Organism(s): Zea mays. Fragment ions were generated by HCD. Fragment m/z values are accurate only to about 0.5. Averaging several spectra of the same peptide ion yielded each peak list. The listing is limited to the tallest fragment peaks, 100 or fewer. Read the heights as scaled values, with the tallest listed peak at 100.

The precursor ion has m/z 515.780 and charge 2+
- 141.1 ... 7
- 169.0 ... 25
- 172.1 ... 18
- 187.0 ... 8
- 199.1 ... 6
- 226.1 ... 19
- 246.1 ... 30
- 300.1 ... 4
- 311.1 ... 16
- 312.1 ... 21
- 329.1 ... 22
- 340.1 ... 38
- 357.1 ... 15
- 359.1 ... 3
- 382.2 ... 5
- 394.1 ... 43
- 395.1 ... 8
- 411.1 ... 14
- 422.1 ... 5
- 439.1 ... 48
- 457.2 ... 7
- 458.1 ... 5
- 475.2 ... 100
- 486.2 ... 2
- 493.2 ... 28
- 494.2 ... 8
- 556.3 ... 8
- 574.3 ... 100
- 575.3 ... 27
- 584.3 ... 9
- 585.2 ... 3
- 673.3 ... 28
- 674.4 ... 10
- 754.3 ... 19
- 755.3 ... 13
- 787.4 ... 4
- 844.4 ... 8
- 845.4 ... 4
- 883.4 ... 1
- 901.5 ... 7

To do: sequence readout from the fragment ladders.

A precursor at m/z 515.780 with charge 2+ means a neutral mass of 1029.545 Da.

y series, read from the C-terminus, starting from water plus a proton (19.018):
y2 246.1: +227.1 = tentatively A + R, or K/Q + V, or L/I + N, order unknown
y4 475.2: +229.1 = tentatively D + N, or K/Q + T, order unknown
y5 574.3: +99.1 = V
y6 673.3: +99.0 = V
y7 787.4: +114.1 = N
y8 844.4: +57.0 = G
y9 901.5: +57.1 = G
Last y ion to whole peptide (MH+): 129.1 = E

Reading the b ions from the N-terminus, with a proton (1.007) as the start:
b? 187.0: +186.0 = tentatively W, or A + D, or E + G, or S + V, order unknown
b? 457.2: +270.2 = tentatively N + R, order unknown

From these steps alone: EGGNVV{229.1}{227.1}.

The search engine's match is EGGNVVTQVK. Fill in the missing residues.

229.1 Da is TQ, whose residues add up to 229.106.
227.1 Da is VK, whose residues add up to 227.163.
The peptide's calculated mass is 1029.545 Da.

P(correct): 99%
Peak annotations: y(4) 475.2; y(5) 574.3; b(5)-H2O 439.1; y(7)^2 394.1; b(4)-H2O 340.1; y(2) 246.1; y(6) 673.3; y(5) iso1 575.3; b(2)-H2O 169.0; b(3)-H2O 226.1; y(3)-NH3 357.1; y(6) iso1 674.4; b(2) 187.0; y(8) 844.4; y(9) 901.5; b(5) 457.2; y(7) 787.4; y(8) iso1 845.4; y(9)-H2O 883.4